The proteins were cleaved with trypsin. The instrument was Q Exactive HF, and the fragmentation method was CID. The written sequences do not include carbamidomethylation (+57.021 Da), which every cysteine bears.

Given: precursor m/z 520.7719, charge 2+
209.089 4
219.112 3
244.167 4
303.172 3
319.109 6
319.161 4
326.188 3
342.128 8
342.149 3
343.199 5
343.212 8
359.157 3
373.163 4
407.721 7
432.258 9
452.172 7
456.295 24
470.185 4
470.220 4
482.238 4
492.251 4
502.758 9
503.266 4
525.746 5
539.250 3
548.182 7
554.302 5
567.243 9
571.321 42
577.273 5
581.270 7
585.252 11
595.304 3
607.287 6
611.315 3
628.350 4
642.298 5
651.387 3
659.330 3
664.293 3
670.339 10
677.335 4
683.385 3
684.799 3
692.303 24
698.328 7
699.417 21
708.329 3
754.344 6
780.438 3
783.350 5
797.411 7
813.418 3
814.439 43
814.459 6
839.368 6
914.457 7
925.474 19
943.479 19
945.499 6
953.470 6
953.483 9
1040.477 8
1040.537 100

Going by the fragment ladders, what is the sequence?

Taking the precursor at m/z 520.7719 with its charge of 2+, we get a neutral mass of 1039.529 Da.

y series (read from the C-terminus; start 19.018, water plus a proton):
y(n) 343.212: +324.194 = an unread stretch
y(n) 456.295: +113.083 = L/I
y(n) 571.321: +115.026 = D
y(n) 699.417: +128.096 = K
y(n) 814.439: +115.022 = D
y(n) 943.479: +129.040 = E
MH+ - last y ion: 97.06 = P

b series, N-terminal end first, starting from the mass of a proton (1.007):
b(n) 342.128: +341.121 = an unread stretch
b(n) 470.220: +128.092 = K
b(n) 585.252: +115.032 = D
b(n) 698.328: +113.076 = L/I
From the final b ion to the full peptide (MH+, water subtracted): 324.20 = an unread stretch

From these steps alone: PEDKDL[324.194 Da]. L = Leu or Ile.

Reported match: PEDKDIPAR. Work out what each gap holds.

324.194 Da is PAR, whose residues add up to 324.191.
Its calculated mass is 1039.530 Da, and the precursor gives 1039.529.

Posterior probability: 0.99
Identified fragments: 343.212 = y3, 456.295 = y4, 571.321 = y5, 699.417 = y6, 814.439 = y7, 407.721 = y7 2+, 943.479 = y8, 342.128 = b3, 470.220 = b4, 585.252 = b5, 698.328 = b6, 326.188 = y3-NH3, 554.302 = y5-NH3, 797.411 = y7-NH3, 925.474 = y8-H2O, 209.089 = b2-H2O, 567.243 = b5-H2O, 670.339 = a6, 1040.537 = precursor, 359.157 = int(DKD)